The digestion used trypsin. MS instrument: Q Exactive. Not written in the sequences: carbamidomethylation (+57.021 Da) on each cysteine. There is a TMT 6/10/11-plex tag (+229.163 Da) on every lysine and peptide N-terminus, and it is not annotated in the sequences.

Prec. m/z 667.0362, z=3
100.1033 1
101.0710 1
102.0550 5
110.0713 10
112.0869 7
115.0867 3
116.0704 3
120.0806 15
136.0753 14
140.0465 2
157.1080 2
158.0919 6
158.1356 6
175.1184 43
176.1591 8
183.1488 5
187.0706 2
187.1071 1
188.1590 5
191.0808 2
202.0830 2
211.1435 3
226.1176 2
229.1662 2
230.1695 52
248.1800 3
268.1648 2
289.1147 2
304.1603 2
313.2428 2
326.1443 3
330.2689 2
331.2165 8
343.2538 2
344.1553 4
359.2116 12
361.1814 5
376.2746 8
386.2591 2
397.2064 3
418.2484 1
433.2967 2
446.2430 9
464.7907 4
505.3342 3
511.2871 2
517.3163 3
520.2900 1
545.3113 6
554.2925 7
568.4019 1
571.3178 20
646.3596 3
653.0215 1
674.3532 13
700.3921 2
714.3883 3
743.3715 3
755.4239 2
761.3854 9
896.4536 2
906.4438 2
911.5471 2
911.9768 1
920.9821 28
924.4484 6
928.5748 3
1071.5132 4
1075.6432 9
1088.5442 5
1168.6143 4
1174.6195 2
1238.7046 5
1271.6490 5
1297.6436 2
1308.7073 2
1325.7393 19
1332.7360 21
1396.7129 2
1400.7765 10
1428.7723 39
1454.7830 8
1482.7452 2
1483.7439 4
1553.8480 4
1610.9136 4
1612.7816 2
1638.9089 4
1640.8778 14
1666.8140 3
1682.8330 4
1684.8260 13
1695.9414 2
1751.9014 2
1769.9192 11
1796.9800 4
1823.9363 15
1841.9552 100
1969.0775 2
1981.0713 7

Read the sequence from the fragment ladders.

From precursor m/z 667.0362 and charge 3+, the neutral mass comes to 1998.087 Da.

Here is the y series, read from the C-terminus and starting from water plus a proton (19.018):
y1 175.1184: +156.1006 = R
y2 304.1603: +129.0419 = E
y3 361.1814: +57.0211 = G
y5 571.3178: +210.1364 = a gap that could be L/I + P
y6 928.5748: +357.2570 = K(+229.16)
y7 1075.6432: +147.0684 = F
y8 1238.7046: +163.0614 = Y
y9 1325.7393: +87.0347 = S
y10 1454.7830: +129.0437 = E
y11 1553.8480: +99.0650 = V
y12 1640.8778: +87.0298 = S
The whole peptide (MH+) lies 358.22 above the last y ion, matching E with the terminal +229.16

b ladder (N-terminus first), start = proton (1.007):
b1 359.2116: +358.2043 = E with the terminal +229.16
b2 446.2430: +87.0314 = S
b3 545.3113: +99.0683 = V
b4 674.3532: +129.0419 = E
b5 761.3854: +87.0322 = S
b6 924.4484: +163.0630 = Y
b7 1071.5132: +147.0648 = F
b8 1428.7723: +357.2591 = K(+229.16)
b10 1638.9089: +210.1366 = a gap that could be L/I + P
b11 1695.9414: +57.0325 = G
Taking water and the last b ion from MH+ leaves 285.14 = a gap that could be E + R, or V + W

So far the sequence reads ESVESYFK(210.1366 Da)GER, with masses in place of the unread parts.

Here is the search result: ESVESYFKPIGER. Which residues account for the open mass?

PI accounts for the 210.1366 gap (calc. 210.137).
The peptide's calculated mass is 1998.083 Da.

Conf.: confident
Peak identities: immonium E = 102.0550; immonium R-NH3 = 112.0869; immonium F = 120.0806; immonium Y = 136.0753; y1-H2O = 157.1080; y1-NH3 = 158.0919; y1 = 175.1184; int(PI-CO) = 183.1488; int(GE) = 187.0706; int(SV) = 187.1071; int(PI) = 211.1435; tag ion = 230.1695; int(PIG) = 268.1648; y2 = 304.1603; a1 = 331.2165; y3-NH3 = 344.1553; b1 = 359.2116; y3 = 361.1814; int(PIGE) = 397.2064; a2 = 418.2484; b2 = 446.2430; y6(2+) = 464.7907; int(FK) = 505.3342; a3 = 517.3163; b3 = 545.3113; y5-NH3 = 554.2925; int(KPI) = 568.4019; y5 = 571.3178; a4 = 646.3596; b4 = 674.3532; b5-H2O = 743.3715; int(SYFK) = 755.4239; b5 = 761.3854; a6 = 896.4536; b6-H2O = 906.4438; y6-NH3 = 911.5471; b6 = 924.4484; y6 = 928.5748; b7 = 1071.5132; y7 = 1075.6432; y8 = 1238.7046; y9-NH3 = 1308.7073; y9 = 1325.7393; a8 = 1400.7765; b8 = 1428.7723; y10 = 1454.7830; y11 = 1553.8480; a10 = 1610.9136; b10 = 1638.9089; y12 = 1640.8778; b11 = 1695.9414